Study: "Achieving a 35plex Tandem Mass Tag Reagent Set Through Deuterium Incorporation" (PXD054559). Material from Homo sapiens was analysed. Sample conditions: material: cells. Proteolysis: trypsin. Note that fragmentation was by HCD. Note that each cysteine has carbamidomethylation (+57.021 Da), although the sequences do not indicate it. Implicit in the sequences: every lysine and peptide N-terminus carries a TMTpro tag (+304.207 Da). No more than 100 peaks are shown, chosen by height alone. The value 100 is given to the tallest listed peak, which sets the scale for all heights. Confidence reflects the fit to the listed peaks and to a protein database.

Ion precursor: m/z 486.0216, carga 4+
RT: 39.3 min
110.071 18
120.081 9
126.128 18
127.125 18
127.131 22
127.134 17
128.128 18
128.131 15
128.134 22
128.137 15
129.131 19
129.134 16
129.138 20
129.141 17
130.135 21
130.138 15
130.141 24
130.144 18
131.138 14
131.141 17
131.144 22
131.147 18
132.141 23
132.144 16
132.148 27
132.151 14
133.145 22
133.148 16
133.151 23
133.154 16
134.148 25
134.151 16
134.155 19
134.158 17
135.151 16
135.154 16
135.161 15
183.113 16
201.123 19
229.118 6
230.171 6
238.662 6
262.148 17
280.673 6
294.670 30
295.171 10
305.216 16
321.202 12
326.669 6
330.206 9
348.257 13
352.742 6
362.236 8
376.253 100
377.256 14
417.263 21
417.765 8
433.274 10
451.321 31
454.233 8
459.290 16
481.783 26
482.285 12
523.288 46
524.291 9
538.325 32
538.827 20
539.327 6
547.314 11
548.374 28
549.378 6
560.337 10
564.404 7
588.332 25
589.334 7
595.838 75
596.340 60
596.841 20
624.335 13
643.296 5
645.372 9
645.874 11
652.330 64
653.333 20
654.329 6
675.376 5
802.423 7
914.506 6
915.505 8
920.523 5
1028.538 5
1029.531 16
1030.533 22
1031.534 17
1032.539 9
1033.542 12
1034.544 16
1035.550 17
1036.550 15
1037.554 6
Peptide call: AM[+15.9949]EVDIEERPK (0.99)
Formula: C71[13C]14H143N17[15N]4O27S; Calculated mass: 1940.0534 Da; Intensity explained: 80%; Source protein: Nucleolar protein 16 (NOP16, Q9Y3C1); Position in protein: 75-85; Taxon: Homo sapiens; Order not shown by the fragments: none
Annotation:
126.128 → tag reporter
127.125 → tag reporter
127.131 → tag reporter
127.134 → tag reporter
128.128 → tag reporter
128.131 → tag reporter
128.134 → tag reporter
128.137 → tag reporter
129.131 → tag reporter
129.134 → tag reporter
129.138 → tag reporter
129.141 → tag reporter
130.135 → tag reporter
130.138 → tag reporter
130.141 → tag reporter
130.144 → tag reporter
131.138 → tag reporter
131.141 → tag reporter
131.144 → tag reporter
131.147 → tag reporter
132.141 → tag reporter
132.144 → tag reporter
132.148 → tag reporter
132.151 → tag reporter
133.145 → tag reporter
133.148 → tag reporter
133.151 → tag reporter
133.154 → tag reporter
134.148 → tag reporter
134.151 → tag reporter
134.155 → tag reporter
134.158 → tag reporter
135.151 → tag reporter
135.154 → tag reporter
135.161 → tag reporter
201.123 → int EV-CO
229.118 → int EV
305.216 → intact tag
348.257 → a1
352.742 → y3++
376.253 → b1
377.256 → b1 isotope
417.263 → y4++
417.765 → y4++ isotope
451.321 → y1
459.290 → b2-CH4SO
481.783 → y5++
482.285 → y5++ isotope
523.288 → b2
524.291 → b2 isotope
538.325 → y6++
538.827 → y6++ isotope
539.327 → y6++ 2nd isotope
548.374 → y2
549.378 → y2 isotope
588.332 → b3-CH4SO
589.334 → b3-CH4SO isotope
595.838 → y7++
596.340 → y7++ isotope
596.841 → y7++ 2nd isotope
624.335 → a3
645.372 → y8++
645.874 → y8++ isotope
652.330 → b3
653.333 → b3 isotope
802.423 → b5-CH4SO
915.505 → b6-CH4SO